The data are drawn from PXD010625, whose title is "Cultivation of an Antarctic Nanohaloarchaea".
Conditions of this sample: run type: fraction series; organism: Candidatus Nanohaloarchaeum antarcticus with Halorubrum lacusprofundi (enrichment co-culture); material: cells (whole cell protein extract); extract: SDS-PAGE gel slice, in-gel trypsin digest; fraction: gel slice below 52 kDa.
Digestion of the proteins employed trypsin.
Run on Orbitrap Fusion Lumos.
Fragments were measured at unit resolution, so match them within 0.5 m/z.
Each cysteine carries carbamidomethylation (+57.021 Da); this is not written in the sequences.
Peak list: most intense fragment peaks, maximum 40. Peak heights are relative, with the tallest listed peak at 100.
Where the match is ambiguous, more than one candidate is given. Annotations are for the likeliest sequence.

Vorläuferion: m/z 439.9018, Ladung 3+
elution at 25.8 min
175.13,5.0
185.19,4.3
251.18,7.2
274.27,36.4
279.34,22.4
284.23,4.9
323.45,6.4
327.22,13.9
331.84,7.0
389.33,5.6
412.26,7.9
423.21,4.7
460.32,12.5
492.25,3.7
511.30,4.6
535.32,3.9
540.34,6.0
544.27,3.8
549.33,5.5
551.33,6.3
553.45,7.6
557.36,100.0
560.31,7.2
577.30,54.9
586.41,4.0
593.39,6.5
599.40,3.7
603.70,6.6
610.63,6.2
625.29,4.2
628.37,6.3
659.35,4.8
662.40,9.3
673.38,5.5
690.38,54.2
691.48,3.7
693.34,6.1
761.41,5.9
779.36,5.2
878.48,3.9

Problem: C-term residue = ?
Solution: R = arginine.

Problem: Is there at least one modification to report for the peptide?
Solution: None.

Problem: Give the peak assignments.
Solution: y1 = 175.13 | b2 = 251.18 | y2 = 274.27 | y5^2+ = 279.34 | y3 = 389.33 | y4 = 460.32 | y5-NH3 = 540.34 | a5 = 549.33 | y5 = 557.36 | b5-NH3 = 560.31 | b5 = 577.30 | y6 = 628.37 | a6 = 662.40 | b6-NH3 = 673.38 | b6 = 690.38 | b6 iso1 = 691.48 | b7 = 761.41

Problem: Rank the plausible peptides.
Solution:
1. IHPDNLAPADVR 99%

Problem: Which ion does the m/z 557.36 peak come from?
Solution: m/z 557.36 is labelled y5, which refers to the last 5 residues (PADVR), charge 1+.

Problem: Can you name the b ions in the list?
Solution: b2, b5, b6 and b7.